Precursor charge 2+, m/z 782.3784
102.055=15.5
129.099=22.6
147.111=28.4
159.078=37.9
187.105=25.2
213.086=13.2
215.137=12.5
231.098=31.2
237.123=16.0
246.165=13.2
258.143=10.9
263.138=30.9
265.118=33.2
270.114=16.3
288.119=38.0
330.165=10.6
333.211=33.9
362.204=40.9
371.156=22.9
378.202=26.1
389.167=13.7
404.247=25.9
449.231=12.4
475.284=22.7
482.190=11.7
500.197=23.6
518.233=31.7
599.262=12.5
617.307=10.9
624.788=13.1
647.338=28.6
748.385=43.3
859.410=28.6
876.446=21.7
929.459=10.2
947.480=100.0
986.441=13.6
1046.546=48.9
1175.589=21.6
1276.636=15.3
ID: TGETEVAQTGDISQK [confident, 99%]
Modified residues: none | Formula: C63H106N18O28 | Precursor mass error: -0.1 ppm | Bond coverage: 11 of 14 | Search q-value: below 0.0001 | Protein's organism: Gallus gallus | Measured neutral mass: 1562.742 Da | Order not fixed by the main ion series: T1-G2, G10-D11, S13-Q14
Interpreted peaks:
immonium E: 102.055
y1: 147.111
b2: 159.078
internal-ET-H2O: 213.086
internal-ET: 231.098
y2-NH3: 258.143
b3: 288.119
internal-TEV: 330.165
y3: 362.204
b4-H2O: 371.156
b4: 389.167
y4: 475.284
b5-H2O: 500.197
b6-H2O: 599.262
y6: 647.338
y7: 748.385
y8-NH3: 859.410
y8: 876.446
y9-H2O: 929.459
y9: 947.480
y10: 1046.546
y11: 1175.589
y12: 1276.636

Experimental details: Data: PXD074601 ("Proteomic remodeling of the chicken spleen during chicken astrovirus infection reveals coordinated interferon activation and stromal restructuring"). This sample is of Gallus gallus origin. Sample details: strain: specific-pathogen-free White Leghorn; material: spleen; time: 4 days post-infection. Protein cleavage by trypsin. The data come from Q Exactive.